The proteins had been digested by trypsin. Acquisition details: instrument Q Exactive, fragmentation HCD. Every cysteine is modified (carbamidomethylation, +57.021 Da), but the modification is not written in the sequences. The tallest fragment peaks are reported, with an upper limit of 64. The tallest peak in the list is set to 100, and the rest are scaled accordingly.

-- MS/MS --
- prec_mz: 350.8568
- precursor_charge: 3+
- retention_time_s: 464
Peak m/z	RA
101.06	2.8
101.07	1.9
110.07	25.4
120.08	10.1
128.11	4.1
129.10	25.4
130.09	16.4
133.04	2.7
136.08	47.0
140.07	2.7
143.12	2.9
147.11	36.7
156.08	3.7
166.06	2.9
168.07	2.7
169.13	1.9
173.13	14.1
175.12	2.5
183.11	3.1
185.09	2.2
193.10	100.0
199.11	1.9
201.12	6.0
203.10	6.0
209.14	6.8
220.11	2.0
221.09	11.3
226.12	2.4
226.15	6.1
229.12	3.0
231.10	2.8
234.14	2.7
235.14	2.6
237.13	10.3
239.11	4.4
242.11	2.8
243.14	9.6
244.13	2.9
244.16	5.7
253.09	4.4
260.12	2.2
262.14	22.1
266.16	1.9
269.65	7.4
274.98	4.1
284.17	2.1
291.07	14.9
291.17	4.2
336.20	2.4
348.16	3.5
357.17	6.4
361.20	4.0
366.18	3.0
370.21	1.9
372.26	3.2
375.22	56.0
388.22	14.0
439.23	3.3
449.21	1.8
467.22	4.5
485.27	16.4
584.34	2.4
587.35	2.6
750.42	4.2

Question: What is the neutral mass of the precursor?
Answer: M = (m/z − 1.00728) × 3 = 1049.549 Da.

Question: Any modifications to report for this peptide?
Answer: None to report.

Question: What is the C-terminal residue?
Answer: Lysine, i.e. K.

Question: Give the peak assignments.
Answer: [(147.11, "y_1 +K"), (234.14, "y_2 +S"), (291.17, "y_3 +G"), (388.22, "y_4 +P"), (485.27, "y_5 +P"), (243.14, "y_5^2"), (584.34, "y_6 +V"), (361.20, "y_7^2 +H"), (231.10, "b_2 +TE"), (467.22, "b_4 +VH"), (129.10, "y_1-H2O"), (130.09, "y_1-NH3"), (370.21, "y_4-H2O"), (449.21, "b_4-H2O"), (203.10, "a_2"), (439.23, "a_4"), (242.11, "int. PGS"), (336.20, "int. VHV"), (348.16, "int. EVH-H2O"), (366.18, "int. EVH"), (110.07, "H immonium")]

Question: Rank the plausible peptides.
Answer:
1. TEVHVPPGSK	very high, 99%

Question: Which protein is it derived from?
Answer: Inter-alpha-trypsin inhibitor heavy chain H2 (LOC106609267, A0A1S3SG78), residues 158 to 167 (other genes whose proteins hold it: 1).